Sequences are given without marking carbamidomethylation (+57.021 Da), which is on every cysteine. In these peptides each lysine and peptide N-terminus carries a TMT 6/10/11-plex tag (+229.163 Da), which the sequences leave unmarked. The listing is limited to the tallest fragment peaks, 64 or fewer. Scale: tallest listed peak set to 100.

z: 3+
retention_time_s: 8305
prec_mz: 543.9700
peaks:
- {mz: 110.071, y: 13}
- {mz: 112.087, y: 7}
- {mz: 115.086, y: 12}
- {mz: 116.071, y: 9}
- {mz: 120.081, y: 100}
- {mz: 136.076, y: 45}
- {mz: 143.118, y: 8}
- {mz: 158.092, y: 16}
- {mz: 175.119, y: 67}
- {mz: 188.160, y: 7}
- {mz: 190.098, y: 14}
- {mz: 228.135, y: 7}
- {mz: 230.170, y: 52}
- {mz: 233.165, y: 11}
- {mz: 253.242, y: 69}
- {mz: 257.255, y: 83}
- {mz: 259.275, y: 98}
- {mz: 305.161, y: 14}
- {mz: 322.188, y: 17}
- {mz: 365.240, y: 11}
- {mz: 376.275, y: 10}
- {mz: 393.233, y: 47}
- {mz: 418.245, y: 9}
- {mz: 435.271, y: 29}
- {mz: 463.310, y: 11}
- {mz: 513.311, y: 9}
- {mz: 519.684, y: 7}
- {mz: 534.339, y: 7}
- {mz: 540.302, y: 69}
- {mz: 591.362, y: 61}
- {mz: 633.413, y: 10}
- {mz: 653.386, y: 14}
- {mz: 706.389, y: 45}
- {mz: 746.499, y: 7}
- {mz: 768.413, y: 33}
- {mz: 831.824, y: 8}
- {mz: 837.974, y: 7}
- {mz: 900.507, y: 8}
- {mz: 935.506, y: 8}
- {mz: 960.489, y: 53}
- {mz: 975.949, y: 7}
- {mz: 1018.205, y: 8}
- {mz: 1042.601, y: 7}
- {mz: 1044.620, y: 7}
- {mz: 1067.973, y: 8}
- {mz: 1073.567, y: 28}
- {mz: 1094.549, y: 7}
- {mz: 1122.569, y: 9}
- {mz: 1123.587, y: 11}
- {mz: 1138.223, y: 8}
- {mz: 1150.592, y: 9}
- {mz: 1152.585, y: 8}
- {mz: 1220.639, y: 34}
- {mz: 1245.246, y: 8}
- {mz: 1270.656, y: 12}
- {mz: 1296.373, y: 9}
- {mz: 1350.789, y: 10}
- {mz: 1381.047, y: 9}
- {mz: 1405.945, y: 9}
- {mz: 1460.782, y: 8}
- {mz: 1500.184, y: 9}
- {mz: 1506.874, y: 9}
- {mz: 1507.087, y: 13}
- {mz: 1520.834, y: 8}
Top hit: YFIDRDGVLFR
How sure: secure
Not ruled out: none
Molecular formula: C74[13C]4H117N18[15N]O19; Theoretical neutral mass: 1628.8878 Da; Intensity explained: 55%; Cleavages seen: 10 of 10; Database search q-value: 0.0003; Protein match: BTB domain-containing protein (MGAL_10B046751, A0A8B6D188); Protein positions: 56-66; Organism: Mytilus galloprovincialis; Neutral mass: 1628.888 Da
Annotation: 112.087: immonium R-NH3; 120.081: immonium F; 136.076: immonium Y; 158.092: y1-NH3; 175.119: y1; 230.170: tag ion; 305.161: y2-NH3; 322.188: y2; 365.240: a1; 393.233: b1; 418.245: y3-NH3; 435.271: y3; 534.339: y4; 540.302: b2; 591.362: y5; 653.386: b3; 706.389: y6; 768.413: b4; 960.489: y8-NH3; 1073.567: y9-NH3; 1220.639: y10-NH3

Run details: The biological source of the sample is Mytilus galloprovincialis. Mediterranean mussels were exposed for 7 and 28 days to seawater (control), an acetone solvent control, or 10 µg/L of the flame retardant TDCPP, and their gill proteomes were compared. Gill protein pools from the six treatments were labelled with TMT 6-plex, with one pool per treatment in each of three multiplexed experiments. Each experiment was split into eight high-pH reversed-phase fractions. Sample details: run type: fraction series; material: gills; mixed conditions: control, solvent control (acetone) and TDCPP 10 µg/L at 7 and 28 days; extract: high pH reversed-phase peptide fraction; fraction: fraction 6. Digestion protease: trypsin. Instrument of acquisition: LTQ Orbitrap Elite.